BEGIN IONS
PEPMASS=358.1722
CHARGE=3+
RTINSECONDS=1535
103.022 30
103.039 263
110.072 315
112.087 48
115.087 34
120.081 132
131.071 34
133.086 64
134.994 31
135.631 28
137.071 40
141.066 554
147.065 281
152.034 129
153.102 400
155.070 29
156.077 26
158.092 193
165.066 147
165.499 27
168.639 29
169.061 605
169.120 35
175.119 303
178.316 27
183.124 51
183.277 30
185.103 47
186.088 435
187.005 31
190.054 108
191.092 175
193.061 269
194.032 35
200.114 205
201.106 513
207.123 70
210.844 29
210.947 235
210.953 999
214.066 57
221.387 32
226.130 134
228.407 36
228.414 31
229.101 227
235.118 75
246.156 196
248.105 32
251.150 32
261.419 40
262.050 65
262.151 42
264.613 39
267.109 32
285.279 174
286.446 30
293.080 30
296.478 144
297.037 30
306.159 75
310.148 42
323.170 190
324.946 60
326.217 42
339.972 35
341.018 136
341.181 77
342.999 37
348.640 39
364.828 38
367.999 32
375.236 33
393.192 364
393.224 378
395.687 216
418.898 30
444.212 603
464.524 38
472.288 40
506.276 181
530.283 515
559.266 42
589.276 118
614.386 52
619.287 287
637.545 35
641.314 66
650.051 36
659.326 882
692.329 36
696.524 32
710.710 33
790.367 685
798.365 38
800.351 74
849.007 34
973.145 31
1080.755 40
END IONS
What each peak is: 659.326 y5 | 790.367 y6 | 169.061 b2-NH3 | 444.212 y7^2 | 530.283 y4 | 186.088 b2 | 393.224 y3 | 110.072 imm H | 175.119 y1 | 395.687 y6^2 | 246.156 y2 | 158.092 a2 | 296.478 y7^3 | 120.081 imm F | 641.314 y5-H2O | 112.087 imm R-NH3
Best hit: ANPMEHFAR
How sure: 99%
Modifications: none; Elemental formula: C46H69N15O13S; Calculated mass: 1071.4920 Da; Error: +2.6 ppm; Matched intensity: 40%; Bonds covered: 7 of 8; Residues whose order the peaks leave open: A1-N2

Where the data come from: Taxonomy: Homo sapiens. Ion dissociation was performed by HCD.